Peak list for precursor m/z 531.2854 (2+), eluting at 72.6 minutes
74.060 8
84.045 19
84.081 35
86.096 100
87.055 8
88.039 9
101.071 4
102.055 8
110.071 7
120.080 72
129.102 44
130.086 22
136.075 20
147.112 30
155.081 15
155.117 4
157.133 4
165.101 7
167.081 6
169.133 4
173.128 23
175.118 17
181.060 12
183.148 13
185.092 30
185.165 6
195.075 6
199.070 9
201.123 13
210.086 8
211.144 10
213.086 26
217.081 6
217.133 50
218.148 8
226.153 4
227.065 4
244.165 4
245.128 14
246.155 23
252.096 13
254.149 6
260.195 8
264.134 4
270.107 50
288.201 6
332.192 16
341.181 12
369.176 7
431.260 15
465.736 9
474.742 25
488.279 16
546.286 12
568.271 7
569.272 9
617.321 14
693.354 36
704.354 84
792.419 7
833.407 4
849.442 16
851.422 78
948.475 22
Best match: IPFSEIEAR
ID confidence: 99%
Elemental formula: C48H76N12O15
Mass error: +0.9 ppm
Intensity explained: 50%
Taxon: Mytilus edulis
Observed mass: 1060.556 Da
Peak annotations: 84.045 -> imm(E-H2O), 86.096 -> imm(L/I), 102.055 -> imm(E), 120.080 -> imm(F), 175.118 -> y1, 183.148 -> a2, 199.070 -> int(SE-H2O), 211.144 -> b2, 217.081 -> int(SE), 217.133 -> int(PF-CO), 245.128 -> int(PF), 246.155 -> y2, 465.736 -> y8-H2O²⁺, 474.742 -> y8²⁺, 488.279 -> y4, 617.321 -> y5, 704.354 -> y6, 833.407 -> y7-H2O, 851.422 -> y7, 948.475 -> y8
Further peaks fit a co-eluting peptide: DPGVFDVNAK/2 at m/z 531.27, with 147.112 -> y1, 213.086 -> b2, 218.148 -> y2, 270.107 -> b3, 332.192 -> y3, 369.176 -> b4, 431.260 -> y4, 546.286 -> y5, 693.354 -> y6, 792.419 -> y7, 849.442 -> y8

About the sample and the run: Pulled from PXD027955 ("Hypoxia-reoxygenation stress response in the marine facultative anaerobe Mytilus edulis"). The sample was sourced from Mytilus edulis. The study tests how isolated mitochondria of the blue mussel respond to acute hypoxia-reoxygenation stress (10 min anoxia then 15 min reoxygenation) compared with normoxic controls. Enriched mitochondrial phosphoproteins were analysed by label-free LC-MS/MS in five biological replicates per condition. Sample details: material: digestive gland mitochondria; extract: phosphoprotein enrichment; treatment: hypoxia-reoxygenation (10 min anoxia, 15 min reoxygenation). The peptides result from digestion with trypsin. Instrument of acquisition: Q Exactive.